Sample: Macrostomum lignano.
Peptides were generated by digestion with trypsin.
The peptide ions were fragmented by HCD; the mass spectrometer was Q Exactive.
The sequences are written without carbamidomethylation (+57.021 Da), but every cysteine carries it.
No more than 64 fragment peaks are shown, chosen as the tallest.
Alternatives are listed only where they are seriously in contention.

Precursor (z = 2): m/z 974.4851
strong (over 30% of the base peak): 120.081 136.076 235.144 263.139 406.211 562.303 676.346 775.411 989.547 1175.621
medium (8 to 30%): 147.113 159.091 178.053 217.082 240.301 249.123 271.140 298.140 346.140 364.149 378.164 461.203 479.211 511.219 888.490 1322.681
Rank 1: YVDTFFWTLVNGVCVK
Confidence: 99%
Not ruled out: none close
Precursor mass error: -2.3 ppm; Share of listed intensity explained: 96%; Cleavages seen: 12 of 15; Source protein: GON domain-containing protein (A0A1I8G1P9); Taxon: Macrostomum lignano; Residues whose order the peaks leave open: Y1-V2, G12-V13, C14-V15
Fragment annotation: [(136.076, "immonium Y"), (235.144, "a2"), (406.211, "y3"), (263.139, "b2"), (676.346, "y6"), (1175.621, "y10"), (775.411, "y7"), (989.547, "y9"), (562.303, "y5"), (120.081, "immonium F"), (461.203, "b4-H2O"), (346.140, "DTF-H2O internal"), (378.164, "b3"), (364.149, "DTF internal"), (217.082, "DT internal"), (1322.681, "y11"), (888.490, "y8"), (159.091, "immonium W"), (479.211, "b4"), (511.219, "DTFF internal"), (249.123, "TF internal"), (147.113, "y1"), (271.140, "VNG internal")]